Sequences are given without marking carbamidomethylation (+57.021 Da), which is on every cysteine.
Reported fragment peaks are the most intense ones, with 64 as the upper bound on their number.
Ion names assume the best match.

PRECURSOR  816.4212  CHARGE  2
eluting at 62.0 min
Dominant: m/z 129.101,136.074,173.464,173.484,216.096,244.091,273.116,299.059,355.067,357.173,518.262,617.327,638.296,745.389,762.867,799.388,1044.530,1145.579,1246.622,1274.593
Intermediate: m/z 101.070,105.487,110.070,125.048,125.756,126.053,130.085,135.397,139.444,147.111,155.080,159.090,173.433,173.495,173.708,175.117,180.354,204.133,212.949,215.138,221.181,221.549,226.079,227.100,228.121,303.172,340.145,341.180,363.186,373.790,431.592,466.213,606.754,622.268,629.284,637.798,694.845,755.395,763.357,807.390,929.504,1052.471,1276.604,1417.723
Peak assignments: 101.070 (imm Q), 175.117 (y1), 216.096 (b2), 273.116 (b3), 303.172 (y3), 518.262 (y6), 617.327 (y7), 745.389 (y8), 929.504 (y10), 1044.530 (y11), 1145.579 (y12), 1246.622 (y13)
Peptide matches:
1) TNGLTTDLAQVGSAAGR (0.99)
Modifications: none
Share of listed intensity explained: 29%
Backbone bonds with an ion: 11 of 16
Source protein: Eukaryotic translation initiation factor 3 subunit F (EIF3F, A0ABQ8N0W3)
Position in protein: 159-175
Protein's organism: Labeo rohita
Residues the ladder does not order: T1-N2, L8-A9, G12-A14, A15-G16

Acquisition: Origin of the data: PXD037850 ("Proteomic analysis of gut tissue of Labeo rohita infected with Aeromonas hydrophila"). The biological material was derived from Labeo rohita. Recorded for this sample: material: intestine tissue; treatment: vehicle (PBS injection); time: 48 hours post infection. The peptides come from proteins digested with trypsin. The spectra come from Orbitrap Fusion, and fragmentation was by HCD.